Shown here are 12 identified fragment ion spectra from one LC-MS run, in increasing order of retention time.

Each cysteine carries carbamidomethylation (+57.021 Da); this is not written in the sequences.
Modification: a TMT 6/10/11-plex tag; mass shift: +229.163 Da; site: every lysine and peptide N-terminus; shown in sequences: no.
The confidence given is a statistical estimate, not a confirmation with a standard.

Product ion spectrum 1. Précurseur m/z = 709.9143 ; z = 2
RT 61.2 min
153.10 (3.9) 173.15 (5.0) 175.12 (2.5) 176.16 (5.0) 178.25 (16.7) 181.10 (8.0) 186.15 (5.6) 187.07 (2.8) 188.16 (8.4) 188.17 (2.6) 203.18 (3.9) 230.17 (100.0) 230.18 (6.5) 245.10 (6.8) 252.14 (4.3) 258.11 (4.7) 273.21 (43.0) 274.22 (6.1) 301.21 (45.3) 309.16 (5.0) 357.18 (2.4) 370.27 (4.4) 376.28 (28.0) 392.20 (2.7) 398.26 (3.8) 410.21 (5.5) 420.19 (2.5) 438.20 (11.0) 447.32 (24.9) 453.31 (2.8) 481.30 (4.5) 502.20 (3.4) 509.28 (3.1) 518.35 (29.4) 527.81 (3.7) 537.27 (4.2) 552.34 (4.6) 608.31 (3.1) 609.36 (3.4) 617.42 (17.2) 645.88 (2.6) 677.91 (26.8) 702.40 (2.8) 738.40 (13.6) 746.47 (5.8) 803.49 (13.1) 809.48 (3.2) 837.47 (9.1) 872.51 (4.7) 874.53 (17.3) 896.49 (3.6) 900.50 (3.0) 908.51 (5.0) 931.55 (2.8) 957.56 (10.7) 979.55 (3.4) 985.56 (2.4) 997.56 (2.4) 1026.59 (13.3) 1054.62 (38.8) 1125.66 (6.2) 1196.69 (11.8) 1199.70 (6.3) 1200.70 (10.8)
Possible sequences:
- APM(ox)AGEVAAK: very strong
Calculated mass: 1417.8005 Da
Intensity explained: 69%
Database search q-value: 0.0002
Protein: Secretion protein HlyD family protein (Dhaf_2016, B8FRD8)
Protein positions: 412-421
Observed mass: 1417.814 Da
Annotation:
230.17,intact tag
258.11,int(AGE)
273.21,a1
301.21,b1
357.18,int(AGEV)
370.27,a2
376.28,y1
398.26,b2
447.32,y2
481.30,b3-CH4SO
502.20,int(PM(ox)AGE)
518.35,y3
552.34,b4-CH4SO
609.36,b5-CH4SO
617.42,y4
677.91,precursor-CH4SO 2+
738.40,b6-CH4SO
746.47,y5
803.49,y6
837.47,b7-CH4SO
874.53,y7
908.51,b8-CH4SO
957.56,y8-CH4SO
979.55,b9-CH4SO
1054.62,y9-CH4SO

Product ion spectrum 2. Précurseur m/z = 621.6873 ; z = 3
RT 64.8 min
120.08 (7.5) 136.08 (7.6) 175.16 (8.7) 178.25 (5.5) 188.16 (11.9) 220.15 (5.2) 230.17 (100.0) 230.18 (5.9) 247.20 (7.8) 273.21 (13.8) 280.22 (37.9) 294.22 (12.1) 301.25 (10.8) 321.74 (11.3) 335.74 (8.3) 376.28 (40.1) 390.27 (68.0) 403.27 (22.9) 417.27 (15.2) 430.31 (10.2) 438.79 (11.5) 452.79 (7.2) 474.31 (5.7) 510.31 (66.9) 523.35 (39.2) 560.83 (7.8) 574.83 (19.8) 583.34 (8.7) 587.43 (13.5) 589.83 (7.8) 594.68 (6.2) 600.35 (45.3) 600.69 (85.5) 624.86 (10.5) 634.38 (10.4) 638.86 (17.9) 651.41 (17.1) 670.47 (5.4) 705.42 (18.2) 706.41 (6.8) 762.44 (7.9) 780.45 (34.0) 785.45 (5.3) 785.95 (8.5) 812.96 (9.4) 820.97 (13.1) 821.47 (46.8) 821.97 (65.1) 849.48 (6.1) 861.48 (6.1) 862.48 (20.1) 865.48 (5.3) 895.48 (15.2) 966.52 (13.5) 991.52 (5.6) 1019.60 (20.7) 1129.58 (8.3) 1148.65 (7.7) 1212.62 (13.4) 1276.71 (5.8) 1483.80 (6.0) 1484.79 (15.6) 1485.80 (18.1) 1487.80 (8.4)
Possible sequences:
- KM(ox)YADEQFK: very strong
Calculated mass: 1862.0217 Da
Intensity explained: 43%
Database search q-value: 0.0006
Protein: 4Fe-4S ferredoxin-type domain-containing protein (Dhaf_3083, B8G045)
Protein positions: 298-306
Observed mass: 1862.040 Da
Annotation:
120.08,immonium F
136.08,immonium Y
230.17,intact tag
294.22,b1 2+
376.28,y1
523.35,y2
587.43,b1
600.35,precursor-CH4SO 3+
600.69,precursor-CH4SO 3+ 13C
634.38,y3-NH3
651.41,y3
670.47,b2-CH4SO
762.44,y4-H2O
780.45,y4
895.48,y5
966.52,y6
1019.60,b5-CH4SO
1129.58,y7
1148.65,b6-CH4SO
1212.62,y8-CH4SO
1276.71,b7-CH4SO

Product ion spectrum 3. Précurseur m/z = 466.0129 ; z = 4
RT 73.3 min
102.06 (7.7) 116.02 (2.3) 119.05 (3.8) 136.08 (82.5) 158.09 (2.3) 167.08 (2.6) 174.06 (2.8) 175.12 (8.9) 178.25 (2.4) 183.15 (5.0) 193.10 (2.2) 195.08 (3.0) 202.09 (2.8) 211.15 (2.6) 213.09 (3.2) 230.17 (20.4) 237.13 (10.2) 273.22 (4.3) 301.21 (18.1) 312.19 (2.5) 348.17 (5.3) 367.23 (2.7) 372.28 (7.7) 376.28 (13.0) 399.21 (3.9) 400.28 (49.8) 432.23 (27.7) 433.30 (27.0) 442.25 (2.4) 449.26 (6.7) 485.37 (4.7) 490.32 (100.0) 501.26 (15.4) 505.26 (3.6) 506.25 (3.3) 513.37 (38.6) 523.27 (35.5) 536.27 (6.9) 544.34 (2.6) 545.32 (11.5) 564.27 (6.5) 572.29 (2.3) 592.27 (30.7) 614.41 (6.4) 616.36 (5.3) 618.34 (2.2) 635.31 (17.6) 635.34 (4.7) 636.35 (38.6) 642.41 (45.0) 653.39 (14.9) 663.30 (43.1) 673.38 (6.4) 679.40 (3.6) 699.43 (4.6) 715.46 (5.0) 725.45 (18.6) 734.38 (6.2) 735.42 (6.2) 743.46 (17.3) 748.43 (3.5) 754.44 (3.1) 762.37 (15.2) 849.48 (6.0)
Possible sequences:
- SDLAGEPLTLVHSHR: strong
Calculated mass: 1860.0057 Da
Intensity explained: 13%
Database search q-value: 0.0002
Protein: Glutamyl-tRNA(Gln) amidotransferase subunit A (gatA, B8FXM3)
Protein positions: 414-428
Observed mass: 1860.022 Da
Annotation:
102.06,immonium E
158.09,y1-NH3
175.12,y1
230.17,intact tag
399.21,y3
432.23,b2
536.27,y4
545.32,b3
616.36,b4
635.34,y5
673.38,b5
748.43,y6
849.48,y7
Apparently also in the isolation window: AVIETYGGK, charge 3, m/z 465.95; its peaks: y1 376.28, b2 400.28, y2 433.30, y3 490.32, b3 513.37, b4 642.41, y4 653.39, b5 743.46, y5 754.44

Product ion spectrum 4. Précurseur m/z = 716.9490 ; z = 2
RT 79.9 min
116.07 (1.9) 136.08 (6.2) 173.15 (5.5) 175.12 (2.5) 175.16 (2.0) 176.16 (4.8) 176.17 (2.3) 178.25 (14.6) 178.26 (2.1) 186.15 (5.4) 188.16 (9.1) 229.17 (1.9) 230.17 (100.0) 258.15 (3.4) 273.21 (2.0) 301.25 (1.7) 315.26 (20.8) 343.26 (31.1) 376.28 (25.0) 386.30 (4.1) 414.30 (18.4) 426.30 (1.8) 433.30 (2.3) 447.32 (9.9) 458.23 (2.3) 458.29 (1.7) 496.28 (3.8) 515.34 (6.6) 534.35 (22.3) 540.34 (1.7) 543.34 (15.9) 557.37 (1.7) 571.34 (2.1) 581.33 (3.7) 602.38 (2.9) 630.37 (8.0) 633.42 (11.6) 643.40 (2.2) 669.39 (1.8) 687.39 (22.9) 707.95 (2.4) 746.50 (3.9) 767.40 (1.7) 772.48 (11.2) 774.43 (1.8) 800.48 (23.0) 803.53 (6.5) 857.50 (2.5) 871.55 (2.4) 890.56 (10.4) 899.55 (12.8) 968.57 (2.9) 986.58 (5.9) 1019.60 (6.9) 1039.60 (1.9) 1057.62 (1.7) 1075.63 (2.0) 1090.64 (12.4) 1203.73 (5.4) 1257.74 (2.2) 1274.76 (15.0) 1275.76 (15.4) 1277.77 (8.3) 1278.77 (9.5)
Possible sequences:
- LAESGLVSAK: very strong
Calculated mass: 1431.8703 Da
Intensity explained: 73%
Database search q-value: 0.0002
Protein: Flagellar hook-length control protein (Dhaf_4126, B8FTP3)
Protein positions: 338-347
Observed mass: 1431.883 Da
Annotation:
230.17,intact tag
258.15,int(SGL)
315.26,a1
343.26,b1
376.28,y1
386.30,a2
414.30,b2
447.32,y2
515.34,a3
534.35,y3
543.34,b3
602.38,a4
630.37,b4
633.42,y4
669.39,b5-H2O
687.39,b5
707.95,precursor-H2O 2+
746.50,y5
772.48,a6
800.48,b6
803.53,y6
871.55,a7
890.56,y7
899.55,b7
968.57,b8-H2O
986.58,b8
1019.60,y8
1039.60,b9-H2O
1057.62,b9
1090.64,y9

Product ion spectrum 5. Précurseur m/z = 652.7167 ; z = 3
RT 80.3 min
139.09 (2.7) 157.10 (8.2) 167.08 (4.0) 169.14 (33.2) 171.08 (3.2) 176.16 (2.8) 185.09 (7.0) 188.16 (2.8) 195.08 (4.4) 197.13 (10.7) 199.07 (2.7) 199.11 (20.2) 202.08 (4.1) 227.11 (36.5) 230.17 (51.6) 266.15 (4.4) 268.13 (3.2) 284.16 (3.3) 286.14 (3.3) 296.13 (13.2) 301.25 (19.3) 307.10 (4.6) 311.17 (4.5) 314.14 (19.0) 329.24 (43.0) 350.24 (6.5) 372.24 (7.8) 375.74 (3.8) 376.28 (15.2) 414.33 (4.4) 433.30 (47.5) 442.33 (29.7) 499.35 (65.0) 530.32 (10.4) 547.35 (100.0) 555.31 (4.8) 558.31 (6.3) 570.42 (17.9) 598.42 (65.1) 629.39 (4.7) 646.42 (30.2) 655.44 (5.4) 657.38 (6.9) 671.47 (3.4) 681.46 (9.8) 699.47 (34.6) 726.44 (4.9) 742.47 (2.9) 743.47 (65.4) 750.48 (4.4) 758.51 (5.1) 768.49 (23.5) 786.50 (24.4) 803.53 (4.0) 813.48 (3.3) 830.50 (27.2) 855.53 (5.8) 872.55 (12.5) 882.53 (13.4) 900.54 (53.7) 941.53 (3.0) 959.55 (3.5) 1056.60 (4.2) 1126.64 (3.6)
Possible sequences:
- VIGVTSNPESPVNGK: very strong
Calculated mass: 1955.1093 Da
Intensity explained: 92%
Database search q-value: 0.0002
Protein: Formate dehydrogenase, alpha subunit (Dhaf_1398, B8FNS9)
Protein positions: 245-259
Observed mass: 1955.128 Da
Annotation:
157.10,int(GV)
167.08,int(SP-H2O)
169.14,int(PV-CO)
185.09,int(SP)
197.13,int(PV)
199.11,int(PE-CO)
202.08,int(SN)
227.11,int(PE)
230.17,intact tag
266.15,int(SPV-H2O)
284.16,int(SPV)
296.13,int(PES-H2O)
301.25,a1
311.17,int(PVN)
314.14,int(PES)
329.24,b1
372.24,y5 2+
376.28,y1
414.33,a2
433.30,y2
442.33,b2
499.35,b3
530.32,y3-NH3
547.35,y3
570.42,a4
598.42,b4
629.39,y4-NH3
646.42,y4
671.47,a5
681.46,b5-H2O
699.47,b5
726.44,y5-NH3
743.47,y5
758.51,a6
768.49,b6-H2O
786.50,b6
813.48,y6-NH3
830.50,y6
872.55,a7
882.53,b7-H2O
900.54,b7
941.53,y7-H2O
959.55,y7
1056.60,y8
1126.64,b9

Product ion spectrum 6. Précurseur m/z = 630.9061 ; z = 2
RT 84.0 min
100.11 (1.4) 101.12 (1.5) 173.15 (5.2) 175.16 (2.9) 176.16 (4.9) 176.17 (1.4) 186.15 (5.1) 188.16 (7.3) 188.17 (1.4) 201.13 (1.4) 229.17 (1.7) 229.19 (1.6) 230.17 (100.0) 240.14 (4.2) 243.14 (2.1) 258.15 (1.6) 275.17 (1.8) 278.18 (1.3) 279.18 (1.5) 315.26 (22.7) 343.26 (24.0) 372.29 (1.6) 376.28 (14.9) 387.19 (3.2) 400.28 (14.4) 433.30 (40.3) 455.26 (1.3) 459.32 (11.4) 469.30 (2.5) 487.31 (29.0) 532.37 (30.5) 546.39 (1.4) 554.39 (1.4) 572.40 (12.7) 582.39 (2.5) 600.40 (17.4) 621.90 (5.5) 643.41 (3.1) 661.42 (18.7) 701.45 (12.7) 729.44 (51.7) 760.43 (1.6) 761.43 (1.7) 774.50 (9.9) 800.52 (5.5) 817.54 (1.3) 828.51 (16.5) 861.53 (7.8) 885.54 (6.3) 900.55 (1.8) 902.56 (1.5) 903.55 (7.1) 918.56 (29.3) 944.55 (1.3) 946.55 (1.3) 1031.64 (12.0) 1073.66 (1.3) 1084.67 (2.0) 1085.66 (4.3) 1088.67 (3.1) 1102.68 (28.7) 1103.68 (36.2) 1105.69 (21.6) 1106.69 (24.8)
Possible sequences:
- LGSLEVGK: very strong
Calculated mass: 1259.7855 Da
Intensity explained: 72%
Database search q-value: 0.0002
Protein: Amidohydrolase (Dhaf_1389, B8G2C7)
Protein positions: 352-359
Observed mass: 1259.798 Da
Annotation:
201.13,int(SL)
230.17,intact tag
240.14,int(GSL-H2O)
243.14,int(LE)
258.15,int(GSL)
315.26,a1
343.26,b1
372.29,a2
376.28,y1
387.19,int(GSLE)
400.28,b2
433.30,y2
459.32,a3
469.30,b3-H2O
487.31,b3
532.37,y3
572.40,a4
582.39,b4-H2O
600.40,b4
621.90,precursor-H2O 2+
643.41,y4-H2O
661.42,y4
701.45,a5
729.44,b5
774.50,y5
800.52,a6
828.51,b6
861.53,y6
885.54,b7
900.55,y7-H2O
918.56,y7

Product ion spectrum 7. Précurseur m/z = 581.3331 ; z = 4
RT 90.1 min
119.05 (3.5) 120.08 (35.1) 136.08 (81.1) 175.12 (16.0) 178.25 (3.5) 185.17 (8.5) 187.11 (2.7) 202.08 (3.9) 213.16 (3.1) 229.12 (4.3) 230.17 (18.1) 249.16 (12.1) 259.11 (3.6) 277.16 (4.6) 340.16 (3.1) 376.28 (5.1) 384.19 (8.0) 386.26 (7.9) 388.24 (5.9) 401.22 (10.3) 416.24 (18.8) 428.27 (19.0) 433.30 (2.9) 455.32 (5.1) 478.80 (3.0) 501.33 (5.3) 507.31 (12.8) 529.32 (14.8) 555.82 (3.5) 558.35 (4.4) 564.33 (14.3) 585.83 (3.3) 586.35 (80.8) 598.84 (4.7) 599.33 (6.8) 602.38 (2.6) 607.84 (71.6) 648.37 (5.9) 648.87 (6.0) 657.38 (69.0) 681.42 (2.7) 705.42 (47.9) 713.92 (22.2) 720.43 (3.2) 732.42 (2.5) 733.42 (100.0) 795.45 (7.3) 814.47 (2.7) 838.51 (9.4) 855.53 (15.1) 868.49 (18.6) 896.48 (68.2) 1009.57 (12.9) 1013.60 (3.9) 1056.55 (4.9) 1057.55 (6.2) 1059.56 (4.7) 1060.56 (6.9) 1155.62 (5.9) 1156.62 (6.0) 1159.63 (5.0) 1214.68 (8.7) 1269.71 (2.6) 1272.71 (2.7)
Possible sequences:
- GELGFYIVSNGTPKPER: very strong
Calculated mass: 2321.2785 Da
Intensity explained: 91%
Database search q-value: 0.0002
Protein: NADH-quinone oxidoreductase subunit D (nuoD, Q24UB8)
Protein positions: 312-328
Observed mass: 2321.303 Da
Annotation:
120.08,immonium F
136.08,immonium Y
175.12,y1
185.17,int(IV-CO)
187.11,int(VS)
202.08,int(SN)
213.16,int(IV)
230.17,intact tag
249.16,int(YI-CO)
259.11,int(SNG)
277.16,int(YI)
384.19,y3-NH3
388.24,a2
401.22,y3
416.24,b2
428.27,y5 2+
455.32,int(PK)
478.80,y6 2+
501.33,a3
507.31,y7 2+
529.32,b3
555.82,y8-NH3 2+
558.35,a4
564.33,y8 2+
586.35,b4
598.84,y9-H2O 2+
599.33,y9-NH3 2+
607.84,y9 2+
648.37,y10-H2O 2+
648.87,y10-NH3 2+
657.38,y10 2+
681.42,int(PKPE)
705.42,a5
713.92,y11 2+
733.42,b5
795.45,y12 2+
838.51,y5-NH3
855.53,y5
868.49,a6
896.48,b6
1009.57,b7
1013.60,y7
1214.68,y9

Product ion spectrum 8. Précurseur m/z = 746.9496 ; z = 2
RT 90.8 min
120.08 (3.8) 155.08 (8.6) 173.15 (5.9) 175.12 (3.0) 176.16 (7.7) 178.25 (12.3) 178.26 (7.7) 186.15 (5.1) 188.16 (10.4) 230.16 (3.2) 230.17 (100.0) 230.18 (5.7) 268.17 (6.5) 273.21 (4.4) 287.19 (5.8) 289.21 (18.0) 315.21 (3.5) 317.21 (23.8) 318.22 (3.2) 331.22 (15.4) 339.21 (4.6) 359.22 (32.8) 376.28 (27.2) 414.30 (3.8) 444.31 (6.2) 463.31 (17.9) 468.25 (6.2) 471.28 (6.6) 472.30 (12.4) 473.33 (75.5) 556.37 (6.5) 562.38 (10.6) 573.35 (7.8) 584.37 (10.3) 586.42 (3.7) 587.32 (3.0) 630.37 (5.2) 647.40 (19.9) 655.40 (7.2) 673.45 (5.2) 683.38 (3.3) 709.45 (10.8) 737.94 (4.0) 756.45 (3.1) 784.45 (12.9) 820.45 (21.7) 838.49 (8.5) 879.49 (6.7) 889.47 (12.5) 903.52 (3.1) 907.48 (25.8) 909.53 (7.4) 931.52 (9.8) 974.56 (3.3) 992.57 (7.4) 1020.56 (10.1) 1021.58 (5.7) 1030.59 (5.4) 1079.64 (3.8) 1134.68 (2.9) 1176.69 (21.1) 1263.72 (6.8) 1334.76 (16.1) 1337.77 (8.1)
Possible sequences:
- SPGLAEFVSK: very strong
Calculated mass: 1491.8703 Da
Intensity explained: 45%
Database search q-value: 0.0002
Protein: Transcriptional regulator, MerR family (Dhaf_2824, B8FXC9)
Protein positions: 235-244
Observed mass: 1491.885 Da
Annotation:
120.08,immonium F
230.17,intact tag
268.17,int(PGL)
289.21,a1
317.21,b1
339.21,int(PGLA)
376.28,y1
463.31,y2
468.25,int(PGLAE)
471.28,b3
556.37,a4
562.38,y3
584.37,b4
655.40,b5
709.45,y4
737.94,precursor-H2O 2+
756.45,a6
784.45,b6
838.49,y5
903.52,a7
909.53,y6
931.52,b7
1030.59,b8
1079.64,y8
1176.69,y9

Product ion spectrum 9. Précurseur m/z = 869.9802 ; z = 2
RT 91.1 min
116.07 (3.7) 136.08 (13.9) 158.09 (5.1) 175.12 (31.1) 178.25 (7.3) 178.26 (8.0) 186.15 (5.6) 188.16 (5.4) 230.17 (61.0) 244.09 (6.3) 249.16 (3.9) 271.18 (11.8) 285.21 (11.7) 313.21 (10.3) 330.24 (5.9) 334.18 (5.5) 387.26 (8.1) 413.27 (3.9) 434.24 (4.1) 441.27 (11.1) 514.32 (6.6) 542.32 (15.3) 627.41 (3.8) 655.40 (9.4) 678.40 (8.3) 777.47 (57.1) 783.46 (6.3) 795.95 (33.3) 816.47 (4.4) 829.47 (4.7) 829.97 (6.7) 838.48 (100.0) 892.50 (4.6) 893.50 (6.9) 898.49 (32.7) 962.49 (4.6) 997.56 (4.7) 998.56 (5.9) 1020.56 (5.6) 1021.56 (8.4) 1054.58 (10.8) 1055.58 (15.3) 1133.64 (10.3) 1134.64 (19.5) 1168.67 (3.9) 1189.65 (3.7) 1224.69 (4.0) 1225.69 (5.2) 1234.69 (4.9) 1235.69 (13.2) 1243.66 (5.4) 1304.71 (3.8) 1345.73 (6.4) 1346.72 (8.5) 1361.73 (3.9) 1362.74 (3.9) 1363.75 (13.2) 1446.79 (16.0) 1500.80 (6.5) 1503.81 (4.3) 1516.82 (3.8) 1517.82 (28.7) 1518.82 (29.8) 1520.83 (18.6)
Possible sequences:
- M(ox)QTLQDVGLGYIR: very strong
Calculated mass: 1737.9286 Da
Intensity explained: 42%
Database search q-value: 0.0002
Protein: UvrABC system protein A (uvrA, B8FYX7)
Protein positions: 809-821
Observed mass: 1737.946 Da
Annotation:
136.08,immonium Y
158.09,y1-NH3
175.12,y1
230.17,intact tag
271.18,y2-NH3
334.18,int(LGY)
434.24,y3-NH3
441.27,b2-CH4SO
542.32,b3-CH4SO
655.40,b4-CH4SO
678.40,y6
777.47,y7
783.46,b5-CH4SO
892.50,y8
898.49,b6-CH4SO
962.49,b6
997.56,b7-CH4SO
1020.56,y9
1054.58,b8-CH4SO
1133.64,y10
1224.69,b10-CH4SO
1225.69,b10-CH4SO 13C
1234.69,y11
1345.73,y12-NH3
1362.74,y12

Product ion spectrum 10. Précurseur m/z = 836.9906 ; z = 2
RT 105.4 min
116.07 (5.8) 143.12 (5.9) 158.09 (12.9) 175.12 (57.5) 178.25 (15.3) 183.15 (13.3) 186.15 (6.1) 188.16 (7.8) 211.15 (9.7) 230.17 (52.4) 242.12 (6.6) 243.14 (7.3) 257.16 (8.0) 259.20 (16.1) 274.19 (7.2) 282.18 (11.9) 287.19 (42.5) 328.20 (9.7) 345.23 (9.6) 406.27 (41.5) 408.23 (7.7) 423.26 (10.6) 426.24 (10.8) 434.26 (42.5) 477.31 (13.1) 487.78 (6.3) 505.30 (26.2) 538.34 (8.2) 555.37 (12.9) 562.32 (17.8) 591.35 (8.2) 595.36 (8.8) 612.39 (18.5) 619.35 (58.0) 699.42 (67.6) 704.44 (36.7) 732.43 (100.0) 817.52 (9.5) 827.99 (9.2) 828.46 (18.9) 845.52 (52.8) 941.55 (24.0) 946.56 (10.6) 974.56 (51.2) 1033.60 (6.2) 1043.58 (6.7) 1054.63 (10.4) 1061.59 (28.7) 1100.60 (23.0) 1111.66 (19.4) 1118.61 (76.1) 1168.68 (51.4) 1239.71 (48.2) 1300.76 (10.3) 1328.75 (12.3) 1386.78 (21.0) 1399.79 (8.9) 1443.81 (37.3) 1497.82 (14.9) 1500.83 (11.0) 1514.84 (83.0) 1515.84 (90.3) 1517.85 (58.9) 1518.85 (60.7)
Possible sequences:
- GFAGGLLESGPLAVR: very strong
Calculated mass: 1671.9511 Da
Intensity explained: 74%
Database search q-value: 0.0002
Protein: Methyl-accepting chemotaxis sensory transducer (Dhaf_4636, B8FXN6)
Protein positions: 157-171
Observed mass: 1671.967 Da
Annotation:
158.09,y1-NH3
175.12,y1
183.15,int(PL-CO)
211.15,int(PL)
230.17,intact tag
242.12,int(SGP)
243.14,int(LE)
257.16,y2-NH3
259.20,a1
274.19,y2
282.18,int(PLA)
287.19,b1
328.20,y3-NH3
345.23,y3
406.27,a2
434.26,b2
477.31,a3
505.30,b3
538.34,y5-NH3
555.37,y5
562.32,b4
591.35,a5
595.36,y6-NH3
612.39,y6
619.35,b5
699.42,y7
704.44,a6
732.43,b6
817.52,a7
827.99,precursor-H2O 2+
828.46,y8
845.52,b7
941.55,y9
946.56,a8
974.56,b8
1033.60,a9
1043.58,b9-H2O
1054.63,y10
1061.59,b9
1100.60,b10-H2O
1111.66,y11
1118.61,b10
1168.68,y12
1239.71,y13
1300.76,a12
1328.75,b12
1386.78,y14
1399.79,b13

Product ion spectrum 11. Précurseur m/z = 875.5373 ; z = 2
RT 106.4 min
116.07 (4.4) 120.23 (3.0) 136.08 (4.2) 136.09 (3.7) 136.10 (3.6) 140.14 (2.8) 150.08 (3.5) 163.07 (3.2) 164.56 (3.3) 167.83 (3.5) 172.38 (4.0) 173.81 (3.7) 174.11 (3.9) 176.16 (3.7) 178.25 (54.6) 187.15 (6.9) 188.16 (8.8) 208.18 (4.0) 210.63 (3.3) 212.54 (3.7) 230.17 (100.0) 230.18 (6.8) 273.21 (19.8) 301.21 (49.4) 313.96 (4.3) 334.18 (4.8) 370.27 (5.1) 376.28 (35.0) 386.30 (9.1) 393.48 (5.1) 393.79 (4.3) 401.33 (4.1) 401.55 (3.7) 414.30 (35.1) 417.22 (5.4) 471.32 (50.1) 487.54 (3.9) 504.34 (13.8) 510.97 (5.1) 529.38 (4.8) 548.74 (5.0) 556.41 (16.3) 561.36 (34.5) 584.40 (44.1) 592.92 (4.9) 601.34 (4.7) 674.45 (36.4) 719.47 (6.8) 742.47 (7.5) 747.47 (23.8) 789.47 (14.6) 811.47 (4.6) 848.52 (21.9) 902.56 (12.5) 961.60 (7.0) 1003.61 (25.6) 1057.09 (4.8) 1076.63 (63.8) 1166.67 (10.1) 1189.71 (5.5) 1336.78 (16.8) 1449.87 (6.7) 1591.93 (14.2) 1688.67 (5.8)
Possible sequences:
- ALGLYTLDIGQK: very strong
Calculated mass: 1749.0442 Da
Intensity explained: 74%
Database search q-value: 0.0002
Protein: NAD-dependent glycerol-3-phosphate dehydrogenase domain protein (Dhaf_0154, B8FZD9)
Protein positions: 253-264
Observed mass: 1749.060 Da
Annotation:
136.08,immonium Y
230.17,intact tag
273.21,a1
301.21,b1
334.18,int(GLY)
376.28,y1
386.30,a2
414.30,b2
471.32,b3
504.34,y2
556.41,a4
561.36,y3
584.40,b4
674.45,y4
719.47,a5
747.47,b5
789.47,y5
848.52,b6
902.56,y6
961.60,b7
1003.61,y7
1076.63,b8
1166.67,y8
1189.71,b9
1336.78,y10
1449.87,y11

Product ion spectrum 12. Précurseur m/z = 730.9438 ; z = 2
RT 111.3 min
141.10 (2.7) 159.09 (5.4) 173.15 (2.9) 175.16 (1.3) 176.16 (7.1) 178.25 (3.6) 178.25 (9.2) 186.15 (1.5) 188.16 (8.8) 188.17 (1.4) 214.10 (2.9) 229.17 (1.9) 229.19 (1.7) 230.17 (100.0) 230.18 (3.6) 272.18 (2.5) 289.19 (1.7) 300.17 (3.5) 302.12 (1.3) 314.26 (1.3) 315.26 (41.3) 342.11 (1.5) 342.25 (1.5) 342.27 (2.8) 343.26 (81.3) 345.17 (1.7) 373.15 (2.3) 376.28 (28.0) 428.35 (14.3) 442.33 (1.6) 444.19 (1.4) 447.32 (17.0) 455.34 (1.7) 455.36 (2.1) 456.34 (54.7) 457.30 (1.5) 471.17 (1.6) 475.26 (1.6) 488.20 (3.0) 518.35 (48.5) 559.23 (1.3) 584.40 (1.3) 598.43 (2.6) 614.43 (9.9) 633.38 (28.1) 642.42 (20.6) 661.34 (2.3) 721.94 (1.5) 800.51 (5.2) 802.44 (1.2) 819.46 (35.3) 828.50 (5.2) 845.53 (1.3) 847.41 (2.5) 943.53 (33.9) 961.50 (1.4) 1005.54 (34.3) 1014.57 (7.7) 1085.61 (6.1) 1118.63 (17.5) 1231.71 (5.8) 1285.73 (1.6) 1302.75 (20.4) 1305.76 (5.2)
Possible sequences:
- LIWWDAAK: very strong
Calculated mass: 1459.8593 Da
Intensity explained: 84%
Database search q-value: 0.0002
Protein: Formate dehydrogenase, alpha subunit (Dhaf_4271, B8FUK6)
Protein positions: 767-774
Observed mass: 1459.873 Da
Annotation:
159.09,immonium W
230.17,intact tag
272.18,int(IW-CO)
300.17,int(IW)
302.12,int(WD)
315.26,a1
343.26,b1
373.15,int(WDA)
376.28,y1
428.35,a2
444.19,int(WDAA)
447.32,y2
456.34,b2
488.20,int(WWD)
518.35,y3
559.23,int(WWDA)
614.43,a3
633.38,y4
642.42,b3
721.94,precursor-H2O 2+
800.51,a4
802.44,y5-NH3
819.46,y5
828.50,b4
943.53,b5
1005.54,y6
1014.57,b6
1085.61,b7
1118.63,y7

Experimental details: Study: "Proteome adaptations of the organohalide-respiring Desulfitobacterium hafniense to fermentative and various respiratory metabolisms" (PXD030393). Species sampled: Desulfitobacterium hafniense DCB-2. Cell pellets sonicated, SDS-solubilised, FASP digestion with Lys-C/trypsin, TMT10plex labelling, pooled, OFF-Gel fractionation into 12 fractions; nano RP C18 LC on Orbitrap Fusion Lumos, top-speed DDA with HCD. Sample conditions: strain: DCB-2; material: cells; extract: OFF-Gel peptide fraction; fraction: 07. enzyme=trypsin. Run on Orbitrap Fusion Lumos, fragmented with HCD.